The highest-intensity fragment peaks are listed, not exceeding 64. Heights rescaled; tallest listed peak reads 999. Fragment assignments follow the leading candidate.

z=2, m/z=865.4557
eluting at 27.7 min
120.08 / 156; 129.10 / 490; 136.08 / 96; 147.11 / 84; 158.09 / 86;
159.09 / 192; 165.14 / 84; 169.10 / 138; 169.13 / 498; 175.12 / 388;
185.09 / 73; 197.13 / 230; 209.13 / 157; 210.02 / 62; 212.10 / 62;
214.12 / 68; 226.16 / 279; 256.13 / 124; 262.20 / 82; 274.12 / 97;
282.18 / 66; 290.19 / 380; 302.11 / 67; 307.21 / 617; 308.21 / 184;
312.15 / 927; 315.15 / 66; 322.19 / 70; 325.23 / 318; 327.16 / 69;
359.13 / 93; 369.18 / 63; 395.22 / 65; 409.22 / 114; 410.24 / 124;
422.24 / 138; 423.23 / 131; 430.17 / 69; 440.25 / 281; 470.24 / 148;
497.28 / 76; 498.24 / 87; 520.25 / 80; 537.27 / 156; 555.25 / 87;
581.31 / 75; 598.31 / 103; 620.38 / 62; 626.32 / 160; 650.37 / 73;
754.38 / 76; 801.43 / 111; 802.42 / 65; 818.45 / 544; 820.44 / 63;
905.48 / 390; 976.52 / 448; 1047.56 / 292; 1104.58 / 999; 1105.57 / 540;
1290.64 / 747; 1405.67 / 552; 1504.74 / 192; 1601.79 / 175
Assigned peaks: y11 = 1104.58, int PVD = 312.15, y12 = 1290.64, b3-H2O = 307.21, y13 = 1405.67, y7 = 818.45, int PV-CO = 169.13, y9 = 976.52, y8 = 905.48, y1 = 175.12, b3 = 325.23, y10 = 1047.56, b4 = 440.25, b2 = 226.16, int PV = 197.13, Imm-W = 159.09, y14 = 1504.74, y15 = 1601.79, b5 = 626.32, b2-NH3 = 209.13, Imm-F = 120.08, y4 = 537.27, b4-H2O = 422.24, int PA = 169.10, b4-NH3 = 423.23, int PAIQ = 410.24, int ASP = 256.13, y3 = 409.22, y7-NH3 = 801.43, int PVDWG = 555.25, int PVDW = 498.24, y1-NH3 = 158.09, y4-NH3 = 520.25, b7 = 754.38, y5 = 650.37, int SP = 185.09, y2 = 322.19, int AASP = 327.16, int WGA = 315.15
Match: KPVDWGAASPAIQSFR
Conf.: firm
Modifications: none
Molecular formula: C79H120N22O22
Error: +1.2 ppm
Intensity explained: 76%
Backbone bonds with an ion: 14 of 15
Taxon: Mus musculus
Measured neutral mass: 1728.897 Da
Order taken from the database: P10-A11

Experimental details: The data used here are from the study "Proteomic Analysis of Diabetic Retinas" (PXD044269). The sample under study is from Mus musculus. Experimental condition: strain: C57BL/6J; material: retina; extract: global proteome (no glycan enrichment). Digestion protease: trypsin. Precursors were fragmented using HCD; instrument: LTQ Orbitrap Velos.